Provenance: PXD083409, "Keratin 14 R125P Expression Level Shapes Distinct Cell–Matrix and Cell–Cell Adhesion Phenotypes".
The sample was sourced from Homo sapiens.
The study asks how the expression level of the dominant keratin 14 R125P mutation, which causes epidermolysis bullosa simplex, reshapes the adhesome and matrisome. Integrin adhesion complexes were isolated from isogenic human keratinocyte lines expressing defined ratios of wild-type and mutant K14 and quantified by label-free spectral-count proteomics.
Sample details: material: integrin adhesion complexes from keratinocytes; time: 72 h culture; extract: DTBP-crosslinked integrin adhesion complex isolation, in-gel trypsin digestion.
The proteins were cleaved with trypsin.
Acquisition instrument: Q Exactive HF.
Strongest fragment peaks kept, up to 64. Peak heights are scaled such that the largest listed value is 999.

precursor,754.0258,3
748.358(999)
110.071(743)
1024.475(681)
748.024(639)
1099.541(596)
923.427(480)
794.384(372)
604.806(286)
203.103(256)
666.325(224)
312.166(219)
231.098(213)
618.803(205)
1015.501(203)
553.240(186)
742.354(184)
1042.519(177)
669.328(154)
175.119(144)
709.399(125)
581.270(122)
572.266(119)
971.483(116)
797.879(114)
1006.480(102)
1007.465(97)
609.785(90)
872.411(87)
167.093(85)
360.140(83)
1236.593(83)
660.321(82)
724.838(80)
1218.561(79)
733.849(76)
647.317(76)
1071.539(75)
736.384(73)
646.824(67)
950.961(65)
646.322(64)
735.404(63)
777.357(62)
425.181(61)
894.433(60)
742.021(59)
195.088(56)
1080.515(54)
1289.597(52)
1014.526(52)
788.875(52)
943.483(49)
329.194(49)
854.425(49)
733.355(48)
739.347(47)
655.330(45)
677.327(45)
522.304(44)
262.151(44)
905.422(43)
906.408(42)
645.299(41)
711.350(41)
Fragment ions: 175.119 y1 +R, 262.151 y2 +S, 425.181 y3 +M(diox), 553.240 y4 +Q, 666.325 y5 +L, 794.384 y6 +Q, 923.427 y7 +E, 1024.475 y8 +T, 581.270 y9 2+ +H, 1218.561 y10 +G, 609.785 y10 2+, 1289.597 y11 +A, 645.299 y11 2+, 894.433 y15 2+, 950.961 y16 2+ +L, 1015.501 y17 2+ +E, 677.327 y17 3+, 231.098 b2 +TE, 360.140 b3 +E, 872.411 b7, 971.483 b8 +V, 1042.519 b9 +A, 1099.541 b10 +G, 1236.593 b11 +H, 618.803 b11 2+, 669.328 b12 2+ +T, 733.849 b13 2+ +E, 797.879 b14 2+ +Q, 854.425 b15 2+ +L, 777.357 y6-NH3, 905.422 y7-H2O, 906.408 y7-NH3, 572.266 y9-H2O 2+, 660.321 b12-H2O 2+, 724.838 b13-H2O 2+, 788.875 b14-H2O 2+, 203.103 a2, 943.483 a8, 1014.526 a9, 1071.539 a10, 748.024 precursor-H2O 3+, 748.358 precursor-NH3 3+, 167.093 GH-CO internal, 195.088 GH internal, 110.071 imm. H
Ranking:
1. TEELNREVAGHTEQLQM(diox)SR - 90%
Molecular formula: C90H150N30O36S | Precursor error: +0.3 ppm | Intensity explained: 83% | Backbone bonds with an ion: 15 of 18 | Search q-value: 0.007 | Protein match: Keratin, type I cytoskeletal 19 (KRT19, P08727)